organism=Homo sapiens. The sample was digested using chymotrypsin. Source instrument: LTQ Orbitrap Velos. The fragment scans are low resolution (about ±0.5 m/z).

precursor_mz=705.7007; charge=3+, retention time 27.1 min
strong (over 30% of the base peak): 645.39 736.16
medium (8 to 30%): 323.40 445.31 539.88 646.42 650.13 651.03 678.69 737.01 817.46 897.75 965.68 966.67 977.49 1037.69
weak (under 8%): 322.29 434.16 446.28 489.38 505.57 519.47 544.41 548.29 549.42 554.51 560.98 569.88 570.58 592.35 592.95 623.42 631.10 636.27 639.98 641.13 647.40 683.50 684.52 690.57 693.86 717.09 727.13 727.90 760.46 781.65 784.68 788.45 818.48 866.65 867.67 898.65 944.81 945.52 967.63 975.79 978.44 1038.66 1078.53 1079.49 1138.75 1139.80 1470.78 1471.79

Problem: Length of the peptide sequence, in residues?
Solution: Peptide length = 19 residues.

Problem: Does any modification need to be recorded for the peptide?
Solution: Yes - carbamidomethylation on C12.

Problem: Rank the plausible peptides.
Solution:
1. VKVKVEPSGITC[Carbamidomethyl]GDPPERF, 0.99

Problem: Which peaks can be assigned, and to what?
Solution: 322.29: y2; 548.29: y4; 645.39: y5; 323.40: y5^2; 760.46: y6; 817.46: y7; 977.49: y8; 489.38: y8^2; 1078.53: y9; 539.88: y9^2; 717.09: y13^2; 944.81: y17^2; 554.51: b5; 683.50: b6; 867.67: b8; 1037.69: b10; 519.47: b10^2; 1138.75: b11; 569.88: b11^2; 650.13: b12^2; 678.69: b13^2; 1470.78: b14; 736.16: b14^2; 784.68: b15^2; 897.75: b17^2; 975.79: b18^2; 651.03: b18^3; 560.98: b11-H2O^2; 549.42: y4 isotope; 646.42: y5 isotope; 818.48: y7 isotope; 978.44: y8 isotope; 1038.66: b10 isotope; 1079.49: y9 isotope; 1139.80: b11 isotope; 1471.79: b14 isotope

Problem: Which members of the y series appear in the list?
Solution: y2, y4, y5, y6, y7, y8, y9, y13 and y17.

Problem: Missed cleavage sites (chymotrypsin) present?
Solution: None present.